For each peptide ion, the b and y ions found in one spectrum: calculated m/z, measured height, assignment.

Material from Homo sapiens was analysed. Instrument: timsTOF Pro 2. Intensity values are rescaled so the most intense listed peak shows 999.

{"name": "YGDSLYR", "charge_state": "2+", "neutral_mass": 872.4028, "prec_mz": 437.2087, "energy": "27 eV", "data": [[336.1190,132,"b3"],[338.1823,258,"y2"],[451.2664,298,"y3"],[538.2984,661,"y4"],[653.3253,999,"y5"],[710.3468,996,"y6"]]}

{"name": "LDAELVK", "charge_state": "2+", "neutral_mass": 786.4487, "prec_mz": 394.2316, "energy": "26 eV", "data": [[229.1183,41,"b2"],[246.1812,211,"y2"],[300.1554,39,"b3"],[359.2653,107,"y3"],[429.1980,311,"b4"],[488.3079,179,"y4"],[542.2820,33,"b5"],[559.3450,379,"y5"],[674.3719,999,"y6"]]}

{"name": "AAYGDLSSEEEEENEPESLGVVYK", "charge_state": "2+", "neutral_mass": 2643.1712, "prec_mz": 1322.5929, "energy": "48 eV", "data": [[310.1761,719,"y2"],[363.1663,122,"b4"],[409.2445,329,"y3"],[478.1932,512,"b5"],[508.3130,292,"y4"],[565.3344,256,"y5"],[591.2773,999,"b6"],[678.3093,695,"b7"],[678.4185,268,"y6"],[765.3414,548,"b8"],[894.3840,256,"b9"],[991.5459,512,"y9"],[1120.5885,646,"y10"],[1492.7166,292,"y13"]]}

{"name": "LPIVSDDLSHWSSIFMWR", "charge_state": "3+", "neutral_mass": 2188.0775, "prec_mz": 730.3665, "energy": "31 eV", "data": [[324.2282,105,"b3"],[361.1983,410,"y2"],[423.2966,568,"b4"],[492.2387,484,"y3"],[510.3286,662,"b5"],[539.2824,599,"b10 2+"],[625.3004,599,"y9 2+"],[632.3220,379,"b11 2+"],[639.3072,116,"y4"],[668.8164,410,"y10 2+"],[675.8381,505,"b12 2+"],[719.3541,273,"b13 2+"],[725.3585,400,"y11 2+"],[740.3825,305,"b7"],[782.8719,526,"y12 2+"],[839.4233,263,"y6"],[840.3854,105,"y13 2+"],[883.9014,641,"y14 2+"],[914.9506,105,"b16 2+"],[933.4356,999,"y15 2+"],[940.4986,116,"b9"],[989.9777,641,"y16 2+"],[1038.5040,368,"y17 2+"],[1112.5345,210,"y8"],[1249.5935,315,"y9"]]}